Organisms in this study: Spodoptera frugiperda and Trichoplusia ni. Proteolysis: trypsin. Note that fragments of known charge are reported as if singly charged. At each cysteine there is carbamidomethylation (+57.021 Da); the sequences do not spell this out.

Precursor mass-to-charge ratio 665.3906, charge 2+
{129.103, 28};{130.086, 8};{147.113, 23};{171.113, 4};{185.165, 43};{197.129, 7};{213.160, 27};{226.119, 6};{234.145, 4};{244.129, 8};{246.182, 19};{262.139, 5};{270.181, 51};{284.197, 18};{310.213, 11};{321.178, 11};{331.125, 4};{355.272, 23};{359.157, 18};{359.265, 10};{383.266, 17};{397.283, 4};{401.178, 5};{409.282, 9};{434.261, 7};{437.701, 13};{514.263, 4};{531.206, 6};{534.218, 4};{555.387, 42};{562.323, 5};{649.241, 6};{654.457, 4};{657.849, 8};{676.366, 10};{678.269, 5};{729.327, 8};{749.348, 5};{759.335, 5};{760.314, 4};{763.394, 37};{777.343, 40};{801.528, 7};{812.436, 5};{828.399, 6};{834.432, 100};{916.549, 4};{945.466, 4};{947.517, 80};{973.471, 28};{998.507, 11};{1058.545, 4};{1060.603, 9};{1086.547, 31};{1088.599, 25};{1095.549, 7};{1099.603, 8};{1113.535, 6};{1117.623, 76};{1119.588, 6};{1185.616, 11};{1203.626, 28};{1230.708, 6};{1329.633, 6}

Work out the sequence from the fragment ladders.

Taking the precursor at m/z 665.3906 with its charge of 2+, we get a neutral mass of 1328.767 Da.

Start at 19.018 (water plus a proton) and follow the y series from the C-terminus:
y1 147.113: +128.095 = K
y2 234.145: +87.032 = S
y3 321.178: +87.033 = S
y4 434.261: +113.083 = L/I
y5 562.323: +128.062 = Q
y6 676.366: +114.043 = N
y7 763.394: +87.028 = S
y8 834.432: +71.038 = A
y9 947.517: +113.085 = L/I
y10 1060.603: +113.086 = L/I
y11 1117.623: +57.020 = G
y12 1230.708: +113.085 = L/I
Interval from the last y ion to the full peptide (MH+): 99.07 = V

The b series is read from the N-terminus and starts from a proton (1.007):
b2 213.160: +212.153 = a gap that fits L/I + V (order open)
b3 270.181: +57.021 = G
b4 383.266: +113.085 = L/I

VLGLIASNQLSSK matches; calculated mass 1328.766 Da. Telling L from I takes more than these masses.

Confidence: firm
Peaks accounted for: {"y1-H2O+": 129.10, "y1-NH3+": 130.09, "y1+": 147.11, "internal LG": 171.11, "a2+": 185.17, "b2+": 213.16, "y2+": 234.15, "b3+": 270.18, "internal LGL": 284.20, "y3+": 321.18, "a4+": 355.27, "b4+": 383.27, "internal LGLI": 397.28, "internal ASNQ": 401.18, "y4+": 434.26, "y5+": 562.32, "y6+": 676.37, "y7+": 763.39, "y8+": 834.43, "y9+": 947.52, "y10+": 1060.60, "y11-H2O+": 1099.60, "y11+": 1117.62, "y12+": 1230.71}